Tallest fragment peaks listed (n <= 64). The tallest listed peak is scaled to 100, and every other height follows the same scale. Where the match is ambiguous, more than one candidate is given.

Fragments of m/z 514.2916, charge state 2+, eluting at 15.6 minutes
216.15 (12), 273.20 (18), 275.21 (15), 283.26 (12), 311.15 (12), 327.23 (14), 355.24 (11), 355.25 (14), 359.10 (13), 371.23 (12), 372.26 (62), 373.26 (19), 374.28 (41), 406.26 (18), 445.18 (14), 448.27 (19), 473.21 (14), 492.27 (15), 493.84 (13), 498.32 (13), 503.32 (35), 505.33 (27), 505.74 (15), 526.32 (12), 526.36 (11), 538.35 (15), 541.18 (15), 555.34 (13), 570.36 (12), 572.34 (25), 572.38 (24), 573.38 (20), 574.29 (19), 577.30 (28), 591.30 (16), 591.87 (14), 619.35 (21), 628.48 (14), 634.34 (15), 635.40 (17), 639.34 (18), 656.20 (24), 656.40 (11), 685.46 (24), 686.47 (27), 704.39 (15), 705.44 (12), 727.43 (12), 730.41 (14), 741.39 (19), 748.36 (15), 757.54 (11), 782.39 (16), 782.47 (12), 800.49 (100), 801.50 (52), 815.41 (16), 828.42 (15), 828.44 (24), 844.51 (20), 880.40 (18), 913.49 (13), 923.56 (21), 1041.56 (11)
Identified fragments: 275.21: y2+ | 372.26: y3+ | 572.34: y5+ | 685.46: y6+ | 800.49: y7+ | 913.49: y8+ | 656.40: b6+ | 355.25: y3-NH3+ | 555.34: y5-NH3+ | 782.47: y7-H2O+ | 526.32: b5-NH3+ | 639.34: b6-NH3+ | 505.33: p-H2O++ | 373.26: y3+ iso1 | 801.50: y7+ iso1
Matches: {"NIDLSLPQK": "99%"}
PTMs: none
Calculated mass: 1026.5710 Da
Precursor mass error: -2.2 ppm
Bonds covered: 6 of 8
Protein match: ADP-ribosylation factor GTPase-activating protein GCS1 (GCS1, P35197)
Residues: 95-103
Specificity: one end was not made by the enzyme
Stretches of unproven order: S5-L6, Q8-K9

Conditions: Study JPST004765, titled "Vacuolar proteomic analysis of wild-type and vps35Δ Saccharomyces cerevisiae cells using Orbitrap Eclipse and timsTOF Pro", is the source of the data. The sample was prepared from Saccharomyces cerevisiae. Label-free proteomics of vacuoles isolated from wild-type and vps35Δ (retromer-deficient) Saccharomyces cerevisiae BY4741 cells harvested at stationary phase. The aim is to identify retromer cargoes that accumulate on vacuoles when retromer fails and that promote vacuolar membrane curvature linked to lipid droplet degradation. Vacuoles isolated from stationary-phase yeast cells; label-free LC-MS/MS acquired on Orbitrap Eclipse and timsTOF Pro for cross-validation. Sample details: strain: BY4741; material: isolated vacuoles; genotype: wild type; time: stationary phase. The digesting enzyme was trypsin. Low-resolution MS/MS; allow 0.5 m/z on fragment masses.